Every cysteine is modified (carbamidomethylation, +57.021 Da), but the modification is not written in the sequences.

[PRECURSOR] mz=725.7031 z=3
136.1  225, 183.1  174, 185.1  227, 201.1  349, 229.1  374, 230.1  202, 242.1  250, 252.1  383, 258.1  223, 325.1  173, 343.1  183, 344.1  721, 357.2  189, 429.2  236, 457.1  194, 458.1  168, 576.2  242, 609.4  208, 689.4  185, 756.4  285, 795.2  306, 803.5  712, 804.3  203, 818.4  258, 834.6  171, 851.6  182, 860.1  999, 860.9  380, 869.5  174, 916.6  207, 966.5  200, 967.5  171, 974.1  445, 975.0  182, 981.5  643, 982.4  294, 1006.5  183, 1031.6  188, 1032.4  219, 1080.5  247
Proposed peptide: IDDIIDQEVQHLSGGELQR(+10.01)
Match probability: 99%
Modified residues: a heavy SILAC label on R19 | Elemental formula: C85[13C]6H149N23[15N]4O34 | Cleavages seen: 9 of 18 | Protein: Translation initiation factor RLI1 (RLI1, Q03195) | Protein positions: 457-475 | Measured neutral mass: 2174.087 Da
Peak annotations:
136.1  225 [unassigned], 183.1  174 [unassigned], 185.1  227 [y1], 201.1  349 [a2], 229.1  374 [b2], 230.1  202 [unassigned], 242.1  250 [unassigned], 252.1  383 [unassigned], 258.1  223 [unassigned], 325.1  173 [unassigned], 343.1  183 [unassigned], 344.1  721 [b3], 357.2  189 [unassigned], 429.2  236 [a4], 457.1  194 [b4], 458.1  168 [unassigned], 576.2  242 [b10-H2O 2+], 609.4  208 [unassigned], 689.4  185 [unassigned], 756.4  285 [y7], 795.2  306 [unassigned], 803.5  712 [y14 2+], 804.3  203 [unassigned], 818.4  258 [unassigned], 834.6  171 [unassigned], 851.6  182 [unassigned], 860.1  999 [y15 2+], 860.9  380 [unassigned], 869.5  174 [y8], 916.6  207 [y16 2+], 966.5  200 [unassigned], 967.5  171 [unassigned], 974.1  445 [y17 2+], 975.0  182 [unassigned], 981.5  643 [unassigned], 982.4  294 [unassigned], 1006.5  183 [y9], 1031.6  188 [y18 2+], 1032.4  219 [unassigned], 1080.5  247 [unassigned]

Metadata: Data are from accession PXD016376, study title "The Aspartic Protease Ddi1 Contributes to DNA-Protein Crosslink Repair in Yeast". The sample was sourced from Saccharomyces cerevisiae. The study asks whether the conserved aspartic protease Ddi1 helps repair DNA-protein crosslinks in budding yeast. Chromatin from yeast lacking WSS1 and DDI1, complemented with either wild-type DDI1 or the protease-dead ddi1-D220A and treated with hydroxyurea, was compared by SILAC proteomics. Conditions of this sample: material: chromatin fraction. Enzyme: trypsin. Measured on Orbitrap Fusion (HCD). Fragment masses are of low resolution, good to about 0.5 m/z.